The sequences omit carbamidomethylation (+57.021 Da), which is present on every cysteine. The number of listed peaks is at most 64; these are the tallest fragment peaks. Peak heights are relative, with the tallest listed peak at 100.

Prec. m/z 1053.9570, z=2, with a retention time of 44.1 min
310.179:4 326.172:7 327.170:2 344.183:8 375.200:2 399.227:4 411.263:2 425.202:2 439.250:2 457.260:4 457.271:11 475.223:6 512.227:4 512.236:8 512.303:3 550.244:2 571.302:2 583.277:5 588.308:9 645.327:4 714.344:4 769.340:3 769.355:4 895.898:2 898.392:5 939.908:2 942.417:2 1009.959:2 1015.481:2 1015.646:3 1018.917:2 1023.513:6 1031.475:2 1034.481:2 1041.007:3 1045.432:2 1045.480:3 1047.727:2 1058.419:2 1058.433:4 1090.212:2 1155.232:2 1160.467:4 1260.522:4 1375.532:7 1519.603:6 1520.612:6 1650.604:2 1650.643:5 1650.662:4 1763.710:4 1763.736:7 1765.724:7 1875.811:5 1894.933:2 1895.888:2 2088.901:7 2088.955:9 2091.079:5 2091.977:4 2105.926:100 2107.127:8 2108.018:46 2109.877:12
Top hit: ETILMGSDTTCEWASDYK
Conf.: confident, 99%
Other contenders: none
Modified residues: only the fixed ones
Chemical formula: C89H135N21O34S2
Theoretical neutral mass: 2105.8922 Da
Error: +3.5 ppm
Share of listed intensity explained: 28%
Bonds covered: 13 of 17
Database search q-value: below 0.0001
Protein match: VOC family protein (D1632_08865, A0A3M7LAD9)
Residues: 64-81
Species: Chryseobacterium nematophagum
Observed mass: 2105.899 Da
Annotated peaks: 310.18 y2 | 326.17 b3-H2O | 344.18 b3 | 425.20 y3 | 439.25 b4-H2O | 457.27 b4 | 512.24 y4 | 583.28 y5 | 588.31 b5 | 645.33 b6 | 714.34 b7-H2O | 769.36 y6 | 898.39 y7 | 1031.48 b10-H2O | 1045.43 p-NH3++ | 1058.42 y8 | 1260.52 y10 | 1375.53 y11 | 1519.60 y13 | 1520.61 y13 iso1 | 1650.64 y14 | 1763.74 y15

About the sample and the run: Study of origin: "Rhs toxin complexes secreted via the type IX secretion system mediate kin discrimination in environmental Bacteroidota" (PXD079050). Organism: Chryseobacterium nematophagum. Sample details: material: culture supernatant (secreted proteins); genotype: wild type; time: overnight culture; extract: TCA precipitation. The proteins underwent trypsin digestion. Mass spectrometer used: timsTOF HT.